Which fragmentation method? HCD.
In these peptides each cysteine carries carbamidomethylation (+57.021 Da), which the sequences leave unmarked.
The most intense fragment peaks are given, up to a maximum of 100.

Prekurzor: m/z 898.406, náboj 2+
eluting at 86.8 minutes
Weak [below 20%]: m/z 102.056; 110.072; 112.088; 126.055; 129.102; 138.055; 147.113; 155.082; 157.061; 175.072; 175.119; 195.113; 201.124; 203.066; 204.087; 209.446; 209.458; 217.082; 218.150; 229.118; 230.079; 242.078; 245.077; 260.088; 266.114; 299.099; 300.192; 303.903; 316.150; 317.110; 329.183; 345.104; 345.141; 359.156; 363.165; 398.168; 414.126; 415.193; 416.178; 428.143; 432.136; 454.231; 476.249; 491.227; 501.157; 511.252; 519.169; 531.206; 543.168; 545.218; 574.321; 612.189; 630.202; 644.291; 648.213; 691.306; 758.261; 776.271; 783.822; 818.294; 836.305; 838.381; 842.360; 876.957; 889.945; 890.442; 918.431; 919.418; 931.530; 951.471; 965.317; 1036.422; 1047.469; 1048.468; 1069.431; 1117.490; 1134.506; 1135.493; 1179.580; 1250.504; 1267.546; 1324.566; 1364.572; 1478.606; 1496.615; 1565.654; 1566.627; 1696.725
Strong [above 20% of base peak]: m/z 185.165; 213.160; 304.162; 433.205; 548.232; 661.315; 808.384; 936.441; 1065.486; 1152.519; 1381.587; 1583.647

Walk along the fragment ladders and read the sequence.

Neutral precursor mass: 1794.797 Da, from m/z 898.406 at charge 2+.

Series: y; read from: C-terminus; start: water plus a proton (19.018):
y1 175.119: +156.101 = R
y2 304.162: +129.043 = E
y3 433.205: +129.043 = E
y4 548.232: +115.027 = D
y5 661.315: +113.083 = L/I
y6 808.384: +147.069 = F
y7 936.441: +128.057 = Q
y8 1065.486: +129.045 = E
y9 1152.519: +87.033 = S
y10 1267.546: +115.027 = D
y11 1324.566: +57.020 = G
y12 1381.587: +57.021 = G
y13 1496.615: +115.028 = D
y14 1583.647: +87.032 = S
y15 1696.725: +113.078 = L/I
Delta mass, final y ion to intact peptide (MH+): 99.08 = V

With a proton (1.007) as the starting point, the b ladder from the N-terminus reads:
b2 213.160: +212.153 = a gap that may be L/I + V (this step gives no order)
b3 300.192: +87.032 = S
b? 644.291: +344.099 = a gap, left open
b? 1135.493: +491.202 = a gap, left open

The spectrum is assigned to VISDGGDSEQFIDEER, calculated mass 1794.791 Da. These steps cannot tell L from I.

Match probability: 0.99
Assignments:
- 102.056: imm(E)
- 112.088: imm(R-NH3)
- 175.072: int. SD-CO
- 175.119: y1
- 185.165: a2
- 201.124: int. IS
- 203.066: int. SD
- 213.160: b2
- 217.082: int. SE
- 229.118: int. ID
- 230.079: int. DGG
- 242.078: int. SDG-H2O
- 245.077: int. DE
- 260.088: int. SDG
- 300.192: b3
- 304.162: y2
- 316.150: int. ISD
- 317.110: int. SDGG
- 345.104: int. DGGD
- 345.141: int. SEQ
- 415.193: y3-H2O
- 416.178: y3-NH3
- 433.205: y3
- 454.231: b5-H2O
- 511.252: b6-H2O
- 531.206: y4-NH3
- 548.232: y4
- 644.291: b7
- 661.315: y5
- 783.822: y14-NH3++
- 808.384: y6
- 842.360: b9-H2O
- 918.431: y7-H2O
- 919.418: y7-NH3
- 936.441: y7
- 1047.469: y8-H2O
- 1048.468: y8-NH3
- 1065.486: y8
- 1117.490: b11-H2O
- 1134.506: y9-H2O
- 1135.493: b11
- 1152.519: y9
- 1267.546: y10
- 1324.566: y11
- 1364.572: y12-NH3
- 1381.587: y12
- 1478.606: y13-H2O
- 1496.615: y13
- 1566.627: y14-NH3
- 1583.647: y14
- 1696.725: y15